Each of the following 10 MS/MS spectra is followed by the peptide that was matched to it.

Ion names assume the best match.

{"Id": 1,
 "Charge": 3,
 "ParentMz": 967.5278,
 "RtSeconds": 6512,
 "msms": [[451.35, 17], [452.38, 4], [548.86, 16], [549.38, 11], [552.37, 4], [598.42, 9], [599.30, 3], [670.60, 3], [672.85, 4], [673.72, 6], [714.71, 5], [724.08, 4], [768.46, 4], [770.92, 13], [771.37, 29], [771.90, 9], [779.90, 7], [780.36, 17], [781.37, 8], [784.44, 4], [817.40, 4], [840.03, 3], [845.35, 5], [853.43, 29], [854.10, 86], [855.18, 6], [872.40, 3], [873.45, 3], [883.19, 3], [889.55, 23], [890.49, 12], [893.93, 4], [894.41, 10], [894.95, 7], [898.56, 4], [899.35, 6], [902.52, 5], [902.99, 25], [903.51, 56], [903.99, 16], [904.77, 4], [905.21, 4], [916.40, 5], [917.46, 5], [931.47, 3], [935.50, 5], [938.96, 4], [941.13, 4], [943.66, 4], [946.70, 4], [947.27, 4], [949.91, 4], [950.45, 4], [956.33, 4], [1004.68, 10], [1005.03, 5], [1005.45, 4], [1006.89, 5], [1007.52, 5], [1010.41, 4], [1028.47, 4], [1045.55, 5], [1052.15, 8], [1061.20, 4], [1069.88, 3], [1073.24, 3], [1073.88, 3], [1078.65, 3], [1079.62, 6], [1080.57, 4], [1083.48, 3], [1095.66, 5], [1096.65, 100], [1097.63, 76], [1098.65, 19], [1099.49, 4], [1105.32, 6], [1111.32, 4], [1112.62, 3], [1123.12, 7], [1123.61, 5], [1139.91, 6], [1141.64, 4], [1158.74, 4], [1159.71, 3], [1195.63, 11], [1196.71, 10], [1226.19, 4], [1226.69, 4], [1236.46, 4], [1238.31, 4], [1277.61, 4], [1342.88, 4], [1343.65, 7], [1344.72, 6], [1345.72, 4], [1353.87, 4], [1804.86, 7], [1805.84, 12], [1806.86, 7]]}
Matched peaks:
mz,ion
451.35,y1 +K[+304.2071]
598.42,y2 +F
784.44,y4 +DA
898.56,y5 +N
1096.65,y7 +PT
548.86,y7^2
1195.63,y8 +V
1342.88,y9 +F
889.55,b5
1158.74,b8 +PGD
780.36,b11^2 +WTL
853.43,b12^2 +F
902.99,b13^2 +V
1078.65,y7-H2O
1079.62,y7-NH3
1141.64,b8-NH3
770.92,b11-H2O^2
894.41,b13-H2O^2 or b13-NH3^2
452.38,y1 isotope
599.30,y2 isotope
890.49,b5 isotope
1080.57,y7-NH3 isotope
1097.63,y7 isotope
1159.71,b8 isotope
1196.71,y8 isotope
Peptide: [+304.2071]-ELLTQPGDWTLFVPTNDAFK[+304.2071] [high, 99%]

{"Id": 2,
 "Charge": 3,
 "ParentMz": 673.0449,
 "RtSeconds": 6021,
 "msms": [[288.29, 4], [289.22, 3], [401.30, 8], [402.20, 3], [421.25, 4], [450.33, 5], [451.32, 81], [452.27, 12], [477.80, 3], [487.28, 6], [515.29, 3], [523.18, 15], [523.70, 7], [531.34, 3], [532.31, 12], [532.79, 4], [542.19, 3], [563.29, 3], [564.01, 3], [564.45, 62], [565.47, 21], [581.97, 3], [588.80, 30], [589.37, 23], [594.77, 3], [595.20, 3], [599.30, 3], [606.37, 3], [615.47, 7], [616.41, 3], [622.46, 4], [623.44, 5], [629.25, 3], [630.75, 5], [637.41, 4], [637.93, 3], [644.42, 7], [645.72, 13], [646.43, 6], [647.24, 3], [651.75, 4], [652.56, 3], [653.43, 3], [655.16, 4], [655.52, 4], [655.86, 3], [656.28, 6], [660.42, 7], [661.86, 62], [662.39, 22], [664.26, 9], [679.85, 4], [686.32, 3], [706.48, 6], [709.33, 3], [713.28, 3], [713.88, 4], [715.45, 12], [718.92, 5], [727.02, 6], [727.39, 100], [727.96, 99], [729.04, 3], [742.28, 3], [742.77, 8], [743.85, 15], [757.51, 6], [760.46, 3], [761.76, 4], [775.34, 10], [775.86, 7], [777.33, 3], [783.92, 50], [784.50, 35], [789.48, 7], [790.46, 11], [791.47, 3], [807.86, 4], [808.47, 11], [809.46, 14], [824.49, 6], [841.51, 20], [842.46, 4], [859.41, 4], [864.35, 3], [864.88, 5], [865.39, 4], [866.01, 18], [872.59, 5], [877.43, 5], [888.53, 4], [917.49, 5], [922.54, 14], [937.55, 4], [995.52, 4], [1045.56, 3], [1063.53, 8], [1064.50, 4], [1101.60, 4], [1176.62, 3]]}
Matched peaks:
mz,ion
451.32,y1 +K[+304.2071]
564.45,y2 +L
841.51,y4 +NY
477.80,y5^2 +L
790.46,b4
877.43,b5 +S
1063.53,b6 +W
532.31,b6^2
1176.62,b7 +L
588.80,b7^2
645.72,b8^2 +N
783.92,b10^2 +YL
531.34,b2-NH3
644.42,b3-NH3
727.39,b9^2 or y3
452.27,y1 isotope
565.47,y2 isotope
791.47,b4 isotope
842.46,y4 isotope
1064.50,b6 isotope
Peptide: [+304.2071]-ENLESWLNYLK[+304.2071] [high, 99%]

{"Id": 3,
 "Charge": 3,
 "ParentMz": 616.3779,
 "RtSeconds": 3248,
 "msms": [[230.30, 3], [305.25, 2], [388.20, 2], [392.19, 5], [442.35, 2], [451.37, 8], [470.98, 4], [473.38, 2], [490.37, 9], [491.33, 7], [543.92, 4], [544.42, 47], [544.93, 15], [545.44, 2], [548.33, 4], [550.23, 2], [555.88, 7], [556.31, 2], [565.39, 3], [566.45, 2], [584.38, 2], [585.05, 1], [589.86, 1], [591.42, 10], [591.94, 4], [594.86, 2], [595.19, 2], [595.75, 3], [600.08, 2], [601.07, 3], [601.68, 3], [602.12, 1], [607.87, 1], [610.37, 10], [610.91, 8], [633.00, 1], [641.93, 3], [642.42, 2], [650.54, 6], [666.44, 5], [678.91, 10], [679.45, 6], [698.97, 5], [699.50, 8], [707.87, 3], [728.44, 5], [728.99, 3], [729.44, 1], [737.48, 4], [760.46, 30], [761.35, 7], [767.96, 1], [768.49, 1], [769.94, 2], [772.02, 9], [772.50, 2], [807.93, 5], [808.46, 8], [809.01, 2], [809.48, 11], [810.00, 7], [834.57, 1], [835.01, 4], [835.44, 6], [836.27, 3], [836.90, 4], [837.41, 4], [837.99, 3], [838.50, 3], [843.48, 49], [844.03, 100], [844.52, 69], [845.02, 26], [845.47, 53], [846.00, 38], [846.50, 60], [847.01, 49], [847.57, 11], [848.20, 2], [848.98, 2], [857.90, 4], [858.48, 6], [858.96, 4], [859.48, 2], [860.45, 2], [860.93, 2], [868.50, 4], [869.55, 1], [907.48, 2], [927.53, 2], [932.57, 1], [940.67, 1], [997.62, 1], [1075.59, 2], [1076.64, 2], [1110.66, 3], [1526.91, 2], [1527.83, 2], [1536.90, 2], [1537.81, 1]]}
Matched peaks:
mz,ion
451.37,y1 +K[+304.2071]
470.98,y3^2 +GK[+304.2071]
544.42,y4^2 +F
650.54,y6^2 +PD
678.91,y7^2 +G
728.44,y8^2 +V
392.19,b1 +[+304.2071]-S
548.33,b3 +VG
760.46,b5 +PD
907.48,b6 +F
698.97,b8^2 +GK[+304.2071]
473.38,b2-H2O
610.37,precursor-H2O^3
761.35,b5 isotope
Peptide: [+304.2071]-SVGPDFGK[+304.2071]K[+304.2071] [fairly high, 90%]

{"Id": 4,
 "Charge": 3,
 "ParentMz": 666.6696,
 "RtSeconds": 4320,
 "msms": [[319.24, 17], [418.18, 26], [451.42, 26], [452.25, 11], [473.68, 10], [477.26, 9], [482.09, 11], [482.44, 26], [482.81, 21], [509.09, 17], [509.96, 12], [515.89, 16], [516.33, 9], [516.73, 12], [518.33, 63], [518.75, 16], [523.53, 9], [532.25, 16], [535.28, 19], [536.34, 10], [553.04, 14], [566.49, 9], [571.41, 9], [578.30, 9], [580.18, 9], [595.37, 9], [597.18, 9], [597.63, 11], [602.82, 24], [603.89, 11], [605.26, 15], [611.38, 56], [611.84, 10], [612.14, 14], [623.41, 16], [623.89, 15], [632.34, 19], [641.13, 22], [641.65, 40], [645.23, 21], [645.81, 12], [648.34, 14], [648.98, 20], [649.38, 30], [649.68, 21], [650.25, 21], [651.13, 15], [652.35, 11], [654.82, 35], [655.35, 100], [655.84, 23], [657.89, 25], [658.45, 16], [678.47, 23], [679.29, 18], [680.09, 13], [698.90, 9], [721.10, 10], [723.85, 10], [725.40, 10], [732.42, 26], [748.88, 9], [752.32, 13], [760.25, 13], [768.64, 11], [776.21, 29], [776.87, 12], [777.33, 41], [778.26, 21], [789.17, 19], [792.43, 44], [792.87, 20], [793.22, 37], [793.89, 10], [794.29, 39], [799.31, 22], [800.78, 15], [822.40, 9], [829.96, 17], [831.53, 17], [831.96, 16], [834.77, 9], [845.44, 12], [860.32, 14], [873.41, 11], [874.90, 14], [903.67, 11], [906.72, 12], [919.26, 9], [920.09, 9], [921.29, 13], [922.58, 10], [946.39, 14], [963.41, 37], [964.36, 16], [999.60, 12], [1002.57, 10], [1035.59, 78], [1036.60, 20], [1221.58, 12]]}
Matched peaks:
mz,ion
319.24,y3 +SGR
535.28,y5 +SE
649.38,y6 +N
777.33,y7 +Q
963.41,y8 +W
482.44,y8^2
678.47,b3 +[+304.2071]-IFI
792.43,b4 +N
1035.59,b6 +NE
1221.58,b7 +W
611.38,b7^2
732.42,b9^2 +QN
778.26,y7 isotope
964.36,y8 isotope
1036.60,b6 isotope
Peptide: [+304.2071]-IFINNEWQNSESGR [high, 99%]

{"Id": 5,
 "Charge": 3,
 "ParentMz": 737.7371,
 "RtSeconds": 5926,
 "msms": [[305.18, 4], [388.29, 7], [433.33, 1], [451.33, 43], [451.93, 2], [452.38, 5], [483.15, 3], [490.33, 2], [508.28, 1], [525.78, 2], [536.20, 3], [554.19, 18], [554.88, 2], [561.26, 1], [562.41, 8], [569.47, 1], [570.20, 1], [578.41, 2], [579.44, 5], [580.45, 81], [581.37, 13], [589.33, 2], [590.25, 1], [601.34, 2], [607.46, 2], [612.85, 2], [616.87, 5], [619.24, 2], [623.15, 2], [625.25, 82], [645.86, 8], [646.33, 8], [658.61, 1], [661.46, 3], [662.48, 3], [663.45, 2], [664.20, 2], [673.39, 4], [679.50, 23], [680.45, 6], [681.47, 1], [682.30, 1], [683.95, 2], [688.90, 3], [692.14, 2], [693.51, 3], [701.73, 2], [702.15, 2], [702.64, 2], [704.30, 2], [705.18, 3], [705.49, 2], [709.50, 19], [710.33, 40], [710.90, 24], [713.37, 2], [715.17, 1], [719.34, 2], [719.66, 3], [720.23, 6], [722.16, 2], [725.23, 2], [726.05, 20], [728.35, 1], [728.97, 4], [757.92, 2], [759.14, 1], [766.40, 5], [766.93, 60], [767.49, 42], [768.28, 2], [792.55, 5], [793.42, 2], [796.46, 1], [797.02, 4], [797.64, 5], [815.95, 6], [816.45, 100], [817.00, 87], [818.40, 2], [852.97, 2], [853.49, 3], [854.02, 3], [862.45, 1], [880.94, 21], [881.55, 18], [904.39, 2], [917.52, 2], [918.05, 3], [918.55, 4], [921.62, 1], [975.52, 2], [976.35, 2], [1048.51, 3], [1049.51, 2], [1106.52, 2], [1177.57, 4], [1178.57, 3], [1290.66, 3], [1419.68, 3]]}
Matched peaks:
mz,ion
451.33,y1 +K[+304.2071]
580.45,y2 +E
679.50,y3 +V
792.55,y4 +L
1048.51,b6
1177.57,b7 +E
589.33,b7^2
1290.66,b8 +L
645.86,b8^2
1419.68,b9 +E
710.33,b9^2
766.93,b10^2 +L
816.45,b11^2 +V
880.94,b12^2 +E
562.41,y2-H2O
661.46,y3-H2O
581.37,y2 isotope
680.45,y3 isotope
793.42,y4 isotope
1049.51,b6 isotope
1178.57,b7 isotope
Peptide: [+304.2071]-LWEEGEELELVEK[+304.2071] [high, 99%]

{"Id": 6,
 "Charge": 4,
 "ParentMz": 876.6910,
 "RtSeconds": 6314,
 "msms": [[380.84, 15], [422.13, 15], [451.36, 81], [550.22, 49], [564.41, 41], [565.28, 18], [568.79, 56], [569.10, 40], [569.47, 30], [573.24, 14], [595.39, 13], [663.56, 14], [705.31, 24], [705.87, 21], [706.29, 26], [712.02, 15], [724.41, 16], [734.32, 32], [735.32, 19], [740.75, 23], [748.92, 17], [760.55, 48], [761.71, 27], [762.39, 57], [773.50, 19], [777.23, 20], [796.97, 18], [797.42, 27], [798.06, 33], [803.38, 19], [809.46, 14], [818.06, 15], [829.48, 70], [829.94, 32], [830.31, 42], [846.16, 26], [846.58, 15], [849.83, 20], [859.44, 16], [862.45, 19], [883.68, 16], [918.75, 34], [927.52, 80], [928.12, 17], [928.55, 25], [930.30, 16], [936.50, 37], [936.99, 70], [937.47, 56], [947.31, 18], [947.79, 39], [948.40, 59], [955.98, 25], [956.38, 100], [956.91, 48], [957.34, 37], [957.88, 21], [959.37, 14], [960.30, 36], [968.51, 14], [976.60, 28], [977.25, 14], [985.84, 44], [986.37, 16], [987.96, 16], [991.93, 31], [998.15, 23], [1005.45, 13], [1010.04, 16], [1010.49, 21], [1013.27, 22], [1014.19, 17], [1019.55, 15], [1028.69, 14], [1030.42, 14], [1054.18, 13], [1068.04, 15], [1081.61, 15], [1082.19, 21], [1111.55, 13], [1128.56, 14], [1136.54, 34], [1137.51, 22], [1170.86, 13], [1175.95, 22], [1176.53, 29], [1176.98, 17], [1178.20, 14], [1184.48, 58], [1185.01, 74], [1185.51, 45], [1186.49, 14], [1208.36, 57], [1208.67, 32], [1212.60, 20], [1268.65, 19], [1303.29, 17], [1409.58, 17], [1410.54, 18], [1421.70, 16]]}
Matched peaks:
mz,ion
422.13,y3 +C[+57.0215]SR
550.22,y4 +Q
734.32,y6 +AI
968.51,y8 +SF
1081.61,y9 +L
829.48,b9^2
936.50,b11^2 +TI
1010.04,b12^2 +F
1268.65,b17^2
735.32,y6 isotope
Peptide: [+304.2071]-YK[+304.2071]DEDGDLITIFDSSDLSFAIQC[+57.0215]SR [high, 99%]

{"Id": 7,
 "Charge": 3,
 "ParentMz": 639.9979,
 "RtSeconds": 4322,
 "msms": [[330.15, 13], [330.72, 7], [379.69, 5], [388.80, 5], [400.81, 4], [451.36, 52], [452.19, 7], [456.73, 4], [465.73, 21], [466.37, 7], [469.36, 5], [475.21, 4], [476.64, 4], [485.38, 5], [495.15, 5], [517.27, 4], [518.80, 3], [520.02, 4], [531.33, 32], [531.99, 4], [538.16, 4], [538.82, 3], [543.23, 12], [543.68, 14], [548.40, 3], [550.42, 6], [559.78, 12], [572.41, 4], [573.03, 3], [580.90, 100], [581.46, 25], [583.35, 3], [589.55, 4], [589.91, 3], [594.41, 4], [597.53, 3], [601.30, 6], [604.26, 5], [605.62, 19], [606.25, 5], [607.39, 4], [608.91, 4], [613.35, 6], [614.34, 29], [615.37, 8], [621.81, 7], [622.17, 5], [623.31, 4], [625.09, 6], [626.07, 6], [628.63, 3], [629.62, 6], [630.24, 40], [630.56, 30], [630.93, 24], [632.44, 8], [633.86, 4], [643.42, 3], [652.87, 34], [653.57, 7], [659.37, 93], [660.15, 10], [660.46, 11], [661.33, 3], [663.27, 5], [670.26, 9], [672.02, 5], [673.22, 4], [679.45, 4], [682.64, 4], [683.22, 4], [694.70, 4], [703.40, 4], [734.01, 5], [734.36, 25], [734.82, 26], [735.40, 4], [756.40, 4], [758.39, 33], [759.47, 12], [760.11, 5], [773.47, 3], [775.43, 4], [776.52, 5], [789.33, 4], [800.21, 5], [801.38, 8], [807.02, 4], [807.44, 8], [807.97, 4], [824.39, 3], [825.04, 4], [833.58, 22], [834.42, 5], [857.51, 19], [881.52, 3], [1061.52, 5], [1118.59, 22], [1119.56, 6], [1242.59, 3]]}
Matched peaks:
mz,ion
659.37,y5
330.15,y5^2
758.39,y6 +V
857.51,y7 +V
543.68,y9^2 +PM
475.21,b2 +[+304.2071]-GI
604.26,b3 +E
833.58,b5 +DN
465.73,b6^2 +P
1061.52,b7 +M
531.33,b7^2
580.90,b8^2 +V
630.24,b9^2 +V
759.47,y6 isotope
834.42,b5 isotope
Peptide: [+304.2071]-GIEDNPMVVPLC[+57.0215]NR [high, 99%]

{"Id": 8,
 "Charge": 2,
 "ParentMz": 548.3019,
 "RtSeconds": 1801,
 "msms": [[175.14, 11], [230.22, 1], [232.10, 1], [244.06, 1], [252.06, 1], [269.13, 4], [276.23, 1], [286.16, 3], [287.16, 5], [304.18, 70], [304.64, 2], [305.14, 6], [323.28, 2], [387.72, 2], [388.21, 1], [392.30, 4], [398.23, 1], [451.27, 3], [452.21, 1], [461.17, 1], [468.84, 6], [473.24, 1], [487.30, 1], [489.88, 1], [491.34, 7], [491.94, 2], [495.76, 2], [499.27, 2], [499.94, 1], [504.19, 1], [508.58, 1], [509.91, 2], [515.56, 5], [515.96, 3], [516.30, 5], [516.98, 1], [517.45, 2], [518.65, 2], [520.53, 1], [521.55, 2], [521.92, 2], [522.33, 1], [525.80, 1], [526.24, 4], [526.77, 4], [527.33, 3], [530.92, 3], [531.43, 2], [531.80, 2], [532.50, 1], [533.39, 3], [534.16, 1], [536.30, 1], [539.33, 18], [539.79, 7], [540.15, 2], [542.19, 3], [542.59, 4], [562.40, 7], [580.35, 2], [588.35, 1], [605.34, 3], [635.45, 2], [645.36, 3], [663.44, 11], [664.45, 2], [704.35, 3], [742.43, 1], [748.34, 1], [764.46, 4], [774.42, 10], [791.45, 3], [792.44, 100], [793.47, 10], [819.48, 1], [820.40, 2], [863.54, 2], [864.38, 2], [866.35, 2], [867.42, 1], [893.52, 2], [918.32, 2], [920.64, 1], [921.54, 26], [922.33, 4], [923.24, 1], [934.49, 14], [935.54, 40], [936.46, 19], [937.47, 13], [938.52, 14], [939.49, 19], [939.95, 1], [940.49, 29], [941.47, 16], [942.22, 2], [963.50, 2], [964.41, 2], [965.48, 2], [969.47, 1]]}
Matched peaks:
mz,ion
175.14,y1 +R
304.18,y2 +E
605.34,y5 +ATE
704.35,y6 +V
392.30,b1 +[+304.2071]-S
491.34,b2 +V
562.40,b3 +A
663.44,b4 +T
792.44,b5 +E
921.54,b6 +E
286.16,y2-H2O
287.16,y2-NH3
516.30,y4-H2O
645.36,b4-H2O
774.42,b5-H2O
764.46,a5
539.33,precursor-H2O^2
664.45,b4 isotope
793.47,b5 isotope
Peptide: [+304.2071]-SVATEER [high, 99%]

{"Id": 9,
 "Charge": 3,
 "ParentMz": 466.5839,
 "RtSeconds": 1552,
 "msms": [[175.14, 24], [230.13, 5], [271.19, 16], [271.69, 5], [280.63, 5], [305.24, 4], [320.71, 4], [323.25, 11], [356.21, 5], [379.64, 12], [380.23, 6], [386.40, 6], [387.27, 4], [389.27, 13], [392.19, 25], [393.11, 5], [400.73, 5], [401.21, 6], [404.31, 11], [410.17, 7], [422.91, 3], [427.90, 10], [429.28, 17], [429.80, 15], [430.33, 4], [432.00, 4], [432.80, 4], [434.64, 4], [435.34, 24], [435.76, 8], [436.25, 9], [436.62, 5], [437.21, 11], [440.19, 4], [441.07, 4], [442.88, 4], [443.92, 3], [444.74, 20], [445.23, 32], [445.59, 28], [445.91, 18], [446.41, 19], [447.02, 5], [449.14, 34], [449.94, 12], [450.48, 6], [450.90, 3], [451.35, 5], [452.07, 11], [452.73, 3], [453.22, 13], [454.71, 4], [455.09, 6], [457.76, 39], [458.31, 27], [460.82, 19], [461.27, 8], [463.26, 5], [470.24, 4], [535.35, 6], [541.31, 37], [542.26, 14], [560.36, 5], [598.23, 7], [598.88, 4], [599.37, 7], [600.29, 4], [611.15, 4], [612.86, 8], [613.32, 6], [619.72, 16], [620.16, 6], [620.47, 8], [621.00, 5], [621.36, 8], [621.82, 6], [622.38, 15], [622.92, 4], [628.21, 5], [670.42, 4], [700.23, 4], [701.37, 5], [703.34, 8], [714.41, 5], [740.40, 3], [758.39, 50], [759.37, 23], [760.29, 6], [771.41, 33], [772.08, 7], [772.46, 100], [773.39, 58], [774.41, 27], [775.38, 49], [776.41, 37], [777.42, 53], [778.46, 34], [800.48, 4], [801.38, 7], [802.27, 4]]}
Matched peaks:
mz,ion
175.14,y1 +R
598.23,y5
758.39,y6 +C[+57.0215]
379.64,y6^2
404.31,b1 +[+304.2071]-V
800.48,b4 +HVC[+57.0215]
622.38,b3-H2O
271.19,y4^2 or b2^2
429.28,y7^2 or b5^2
541.31,y4 or b2
460.82,precursor-H2O^3
759.37,y6 isotope
Peptide: [+304.2071]-VHVC[+57.0215]GQTHR [fairly high, 85%]

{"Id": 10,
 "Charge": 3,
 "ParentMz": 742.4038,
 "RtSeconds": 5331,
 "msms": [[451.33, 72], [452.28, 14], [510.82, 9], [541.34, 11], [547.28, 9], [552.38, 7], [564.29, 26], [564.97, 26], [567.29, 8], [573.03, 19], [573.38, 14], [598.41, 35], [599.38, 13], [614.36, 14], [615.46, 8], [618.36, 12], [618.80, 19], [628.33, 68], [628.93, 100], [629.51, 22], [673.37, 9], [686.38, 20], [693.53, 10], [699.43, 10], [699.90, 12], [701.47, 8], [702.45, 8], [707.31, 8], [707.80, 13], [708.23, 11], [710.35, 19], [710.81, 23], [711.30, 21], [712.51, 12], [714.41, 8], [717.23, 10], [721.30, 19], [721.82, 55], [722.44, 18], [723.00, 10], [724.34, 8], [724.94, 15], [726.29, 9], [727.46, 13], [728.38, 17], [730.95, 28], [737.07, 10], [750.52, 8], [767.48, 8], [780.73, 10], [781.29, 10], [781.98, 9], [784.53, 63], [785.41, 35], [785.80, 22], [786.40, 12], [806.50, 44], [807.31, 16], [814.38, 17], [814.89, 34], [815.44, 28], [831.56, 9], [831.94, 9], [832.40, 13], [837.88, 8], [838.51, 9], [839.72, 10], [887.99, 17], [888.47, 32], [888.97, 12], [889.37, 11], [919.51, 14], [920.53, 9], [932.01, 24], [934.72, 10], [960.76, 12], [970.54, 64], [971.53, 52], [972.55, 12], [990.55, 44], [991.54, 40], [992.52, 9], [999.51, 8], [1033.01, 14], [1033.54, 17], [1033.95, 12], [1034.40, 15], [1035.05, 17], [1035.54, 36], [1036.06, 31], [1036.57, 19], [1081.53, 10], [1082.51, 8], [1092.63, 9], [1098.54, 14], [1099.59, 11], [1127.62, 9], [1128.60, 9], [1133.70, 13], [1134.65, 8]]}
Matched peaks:
mz,ion
451.33,y1 +K[+304.2071]
598.41,y2 +F
727.46,y3 +E
784.53,y4 +G
970.54,y5 +W
1098.54,y6 +Q
618.36,y7^2 +H
806.50,b4
919.51,b5 +L
990.55,b6 +A
1127.62,b7 +H
564.29,b7^2
628.33,b8^2 +Q
721.82,b9^2 +W
814.89,b11^2 +GE
887.99,b12^2 +F
767.48,y4-NH3
673.37,b3-H2O
452.28,y1 isotope
599.38,y2 isotope
785.41,y4 isotope
807.31,b4 isotope
920.53,b5 isotope
1099.59,y6 isotope
Peptide: [+304.2071]-C[+57.0215]ILDLAHQWGEFK[+304.2071] [high, 99%]

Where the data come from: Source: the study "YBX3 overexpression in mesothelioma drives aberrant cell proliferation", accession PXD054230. Organism of origin: Homo sapiens. The study examines changes in RNA-binding proteins in malignant pleural mesothelioma using orthogonal organic phase separation (OOPS). Interfaces (RNA-bound proteins) and inputs (total proteome) of three patient-derived mesothelioma cell lines and healthy primary control cells grown under standard conditions were TMT-multiplexed and analysed, with each deposited result covering all cell lines. OOPS (AGPC phase partition) interfaces and inputs solubilised in RapiGest, reduced, alkylated, trypsin digested, TMTpro labelled, high-pH reverse-phase fractionated; nano-LC C18 on Orbitrap Eclipse, DDA with TMT MS2/MS3. Conditions of this sample: material: cultured cells; mixed conditions: mesothelioma patient-derived cell lines 7T, 8T, 13T and healthy primary control cells. Peptides were generated by digestion with trypsin. The method of fragmentation was CID. The fragment scans are low resolution (about ±0.5 m/z).